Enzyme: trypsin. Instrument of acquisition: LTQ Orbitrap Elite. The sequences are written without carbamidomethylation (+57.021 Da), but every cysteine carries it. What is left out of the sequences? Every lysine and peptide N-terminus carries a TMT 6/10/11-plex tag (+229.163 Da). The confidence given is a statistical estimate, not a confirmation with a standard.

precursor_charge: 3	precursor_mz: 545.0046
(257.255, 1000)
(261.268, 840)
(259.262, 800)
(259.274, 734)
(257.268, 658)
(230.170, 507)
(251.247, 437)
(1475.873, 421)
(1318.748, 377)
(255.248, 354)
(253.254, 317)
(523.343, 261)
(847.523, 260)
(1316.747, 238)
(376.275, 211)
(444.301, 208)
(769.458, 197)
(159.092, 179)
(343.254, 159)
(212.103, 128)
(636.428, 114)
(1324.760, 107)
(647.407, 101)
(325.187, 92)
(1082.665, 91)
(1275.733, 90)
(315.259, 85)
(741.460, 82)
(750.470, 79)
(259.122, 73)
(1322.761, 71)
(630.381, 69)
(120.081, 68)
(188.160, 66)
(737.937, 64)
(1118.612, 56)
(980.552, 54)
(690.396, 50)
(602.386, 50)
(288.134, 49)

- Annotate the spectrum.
  120.08: imm F | 159.09: imm W | 230.17: intact tag | 315.26: a_1+ | 325.19: internal-PNL | 343.25: b_1+ | 376.28: y_1+ | 444.30: b_2+ | 523.34: y_2+ | 602.39: a_3+ | 630.38: b_3+ | 636.43: y_3+ | 750.47: y_4+ | 769.46: b_4-NH3+ | 847.52: y_5+ | 980.55: b_6-NH3+

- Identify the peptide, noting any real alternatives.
  LTWRPNLFK (near certain, 99%)